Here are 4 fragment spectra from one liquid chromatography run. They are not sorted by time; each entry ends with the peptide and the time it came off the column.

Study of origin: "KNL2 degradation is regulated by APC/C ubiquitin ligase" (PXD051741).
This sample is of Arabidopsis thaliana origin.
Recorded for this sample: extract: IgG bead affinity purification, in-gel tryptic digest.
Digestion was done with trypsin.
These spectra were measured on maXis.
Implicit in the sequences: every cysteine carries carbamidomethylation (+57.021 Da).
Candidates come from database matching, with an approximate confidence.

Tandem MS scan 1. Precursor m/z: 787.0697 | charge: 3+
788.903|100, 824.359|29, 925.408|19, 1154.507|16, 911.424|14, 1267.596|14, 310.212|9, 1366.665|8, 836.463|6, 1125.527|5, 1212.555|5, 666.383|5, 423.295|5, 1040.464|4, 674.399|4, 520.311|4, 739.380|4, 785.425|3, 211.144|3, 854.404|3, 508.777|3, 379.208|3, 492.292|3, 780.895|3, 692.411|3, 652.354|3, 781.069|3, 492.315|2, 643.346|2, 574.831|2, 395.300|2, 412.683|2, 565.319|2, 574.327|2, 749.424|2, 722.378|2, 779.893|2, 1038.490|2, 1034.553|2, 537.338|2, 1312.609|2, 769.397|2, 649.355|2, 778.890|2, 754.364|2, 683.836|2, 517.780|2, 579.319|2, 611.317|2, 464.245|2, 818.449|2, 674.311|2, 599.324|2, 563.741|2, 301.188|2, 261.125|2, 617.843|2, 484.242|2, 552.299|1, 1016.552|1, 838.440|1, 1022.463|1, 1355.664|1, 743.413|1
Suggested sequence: AAHVISIGSPTLSSLTPYCEAGK (99%)
Labelled peaks:
ion	m/z
y(7)+	824.359
y(7)++	412.683
y(8)+	925.408
y(9)+	1038.490
y(10)+	1125.527
y(11)+	1212.555
b(4)+	379.208
b(5)+	492.292
b(6)+	579.319
b(7)+	692.411
b(8)+	749.424
b(9)+	836.463
b(11)+	1034.553
b(11)++	517.780
b(12)++	574.327
b(13)++	617.843
b(7)-H2O+	674.399
b(9)-H2O+	818.449
b(11)-H2O+	1016.552
b(11)-H2O++	508.777
b(12)-H2O++	565.319
b(14)-H2O++	652.354
parent-H2O+++	781.069
b(12)++ isotope	574.831
RT (min): 39.7

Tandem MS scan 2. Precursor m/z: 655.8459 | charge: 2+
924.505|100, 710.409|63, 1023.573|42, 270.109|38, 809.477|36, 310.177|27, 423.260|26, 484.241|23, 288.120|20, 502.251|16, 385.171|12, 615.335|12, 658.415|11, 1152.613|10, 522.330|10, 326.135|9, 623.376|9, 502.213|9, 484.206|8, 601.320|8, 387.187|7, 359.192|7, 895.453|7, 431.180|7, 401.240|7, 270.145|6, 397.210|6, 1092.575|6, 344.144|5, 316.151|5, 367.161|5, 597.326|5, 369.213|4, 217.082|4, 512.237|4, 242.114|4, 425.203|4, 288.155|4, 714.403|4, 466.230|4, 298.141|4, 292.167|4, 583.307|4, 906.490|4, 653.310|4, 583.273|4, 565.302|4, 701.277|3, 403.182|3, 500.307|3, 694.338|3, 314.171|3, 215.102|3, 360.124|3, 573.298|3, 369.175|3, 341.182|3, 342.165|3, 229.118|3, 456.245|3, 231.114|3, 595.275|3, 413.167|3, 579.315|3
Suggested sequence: ASEVDVSTVIYK (99%)
Labelled peaks:
ion	m/z
y(2)+	310.177
y(3)+	423.260
y(4)+	522.330
y(5)+	623.376
y(6)+	710.409
y(7)+	809.477
y(8)+	924.505
y(9)+	1023.573
y(10)+	1152.613
b(3)+	288.120
b(4)+	387.187
b(5)+	502.213
y(2)-H2O+	292.167
y(8)-H2O+	906.490
b(3)-H2O+	270.109
b(4)-H2O+	369.175
b(5)-H2O+	484.206
b(6)-H2O+	583.273
a(4)+	359.192
internal VD	215.102
internal SE	217.082
internal EV	229.118
internal VST-H2O	270.145
internal VST	288.155
internal SEV-H2O	298.141
internal VDV	314.171
internal SEV	316.151
internal EVD-H2O	326.135
internal EVD	344.144
internal STVI	401.240
internal DVST	403.182
internal SEVD	431.180
RT (min): 35.9

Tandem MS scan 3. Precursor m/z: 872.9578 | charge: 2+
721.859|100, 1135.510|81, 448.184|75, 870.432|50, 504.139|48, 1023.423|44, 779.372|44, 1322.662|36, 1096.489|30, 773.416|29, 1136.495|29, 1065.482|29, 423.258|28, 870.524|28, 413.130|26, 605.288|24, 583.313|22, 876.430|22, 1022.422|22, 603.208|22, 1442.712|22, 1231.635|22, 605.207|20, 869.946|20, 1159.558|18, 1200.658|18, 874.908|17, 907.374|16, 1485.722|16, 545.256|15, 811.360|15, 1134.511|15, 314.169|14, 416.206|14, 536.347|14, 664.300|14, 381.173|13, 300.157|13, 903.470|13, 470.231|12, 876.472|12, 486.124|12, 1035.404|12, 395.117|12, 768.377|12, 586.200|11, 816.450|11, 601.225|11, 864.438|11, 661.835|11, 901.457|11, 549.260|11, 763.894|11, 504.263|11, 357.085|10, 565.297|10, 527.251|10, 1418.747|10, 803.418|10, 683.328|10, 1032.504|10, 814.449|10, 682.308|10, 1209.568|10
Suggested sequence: SLQSEHEDAVLIYLK (99%)
Labelled peaks:
ion	m/z
y(3)+	423.258
y(4)+	536.347
y(10)+	1200.658
b(5)+	545.256
b(6)+	682.308
b(7)+	811.360
b(10)+	1096.489
b(11)+	1209.568
b(11)++	605.288
b(12)+	1322.662
b(12)++	661.835
b(13)+	1485.722
y(13)-H2O++	763.894
b(5)-H2O+	527.251
b(6)-H2O+	664.300
parent-NH3++	864.438
RT (min): 38.1

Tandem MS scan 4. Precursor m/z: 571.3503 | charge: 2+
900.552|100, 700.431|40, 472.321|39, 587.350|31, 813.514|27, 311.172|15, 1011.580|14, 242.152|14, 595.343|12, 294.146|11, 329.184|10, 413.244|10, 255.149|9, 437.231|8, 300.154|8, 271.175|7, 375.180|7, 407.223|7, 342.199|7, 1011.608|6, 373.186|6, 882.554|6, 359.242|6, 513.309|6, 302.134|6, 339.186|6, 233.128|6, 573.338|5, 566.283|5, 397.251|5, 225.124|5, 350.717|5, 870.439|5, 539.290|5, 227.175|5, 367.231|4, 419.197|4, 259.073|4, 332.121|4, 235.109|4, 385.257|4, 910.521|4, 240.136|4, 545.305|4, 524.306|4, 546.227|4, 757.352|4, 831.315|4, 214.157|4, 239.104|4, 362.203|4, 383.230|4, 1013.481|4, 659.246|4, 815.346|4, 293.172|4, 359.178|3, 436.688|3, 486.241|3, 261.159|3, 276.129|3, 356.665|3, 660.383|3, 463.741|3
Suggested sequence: LQSLLDLALR (99%)
Labelled peaks:
ion	m/z
y(3)+	359.242
y(4)+	472.321
y(5)+	587.350
y(6)+	700.431
y(6)++	350.717
y(7)+	813.514
y(8)+	900.552
b(2)+	242.152
b(3)+	329.184
y(2)-NH3+	271.175
y(8)-H2O+	882.554
y(9)-NH3+	1011.580
b(2)-NH3+	225.124
b(3)-H2O+	311.172
a(2)+	214.157
internal LL	227.175
internal DLA	300.154
internal LLD	342.199
RT (min): 48.8